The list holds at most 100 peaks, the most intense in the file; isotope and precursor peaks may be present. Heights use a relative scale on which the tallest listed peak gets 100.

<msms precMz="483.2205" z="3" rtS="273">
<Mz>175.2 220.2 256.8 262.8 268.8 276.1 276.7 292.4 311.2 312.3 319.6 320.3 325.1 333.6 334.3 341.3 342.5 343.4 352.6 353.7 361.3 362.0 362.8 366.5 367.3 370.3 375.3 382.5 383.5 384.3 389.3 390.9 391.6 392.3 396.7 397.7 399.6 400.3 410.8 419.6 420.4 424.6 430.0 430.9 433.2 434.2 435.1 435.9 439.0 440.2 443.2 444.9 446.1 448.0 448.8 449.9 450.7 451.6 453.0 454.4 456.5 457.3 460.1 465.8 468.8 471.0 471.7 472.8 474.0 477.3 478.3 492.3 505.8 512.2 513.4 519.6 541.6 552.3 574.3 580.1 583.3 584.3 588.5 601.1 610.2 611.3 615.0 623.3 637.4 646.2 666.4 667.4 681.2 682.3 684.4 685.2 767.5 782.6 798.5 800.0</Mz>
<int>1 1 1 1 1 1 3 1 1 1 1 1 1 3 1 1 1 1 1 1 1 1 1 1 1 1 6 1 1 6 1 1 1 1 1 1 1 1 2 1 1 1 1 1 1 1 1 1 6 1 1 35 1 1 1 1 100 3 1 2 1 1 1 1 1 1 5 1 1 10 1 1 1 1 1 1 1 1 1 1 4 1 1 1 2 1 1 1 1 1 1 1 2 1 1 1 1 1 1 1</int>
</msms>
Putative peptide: (+229.16)-HANNTAS(+79.97)MHR (prob. 0.98)
Modifications: a TMT 6/10/11-plex tag on the N-terminus and phosphorylation on S7; Calculated mass: 1446.6390 Da; Intensity explained: 61%; Bond coverage: 4 of 9; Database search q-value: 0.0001; Source protein: Cannabinoid receptor 1 (Cnr1, P47746); Residues: 436-445; Species: Mus musculus; Neutral mass: 1446.640 Da; Order taken from the database: H1-N3, S7-R10
Fragment assignments: p-H3PO4³⁺ (450.7) | p-H2O³⁺ (477.3) | b5-H2O²⁺ (375.3) | b5²⁺ (384.3) | y5-H3PO4 (583.3) | b4²⁺ (333.6) | b3²⁺ (276.7) | y4 (610.2) | y5 (681.2) | b6-H2O²⁺ (410.8) | y5-H3PO4 isotope (584.3) | y5 isotope (682.3) | y4 isotope (611.3)

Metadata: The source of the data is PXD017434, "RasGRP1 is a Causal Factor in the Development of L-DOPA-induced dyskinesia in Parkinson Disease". The sample comes from Mus musculus. The proteins underwent trypsin digestion. MS instrument: Orbitrap Fusion | fragmentation: CID. Fragment masses are of low resolution, good to about 0.5 m/z.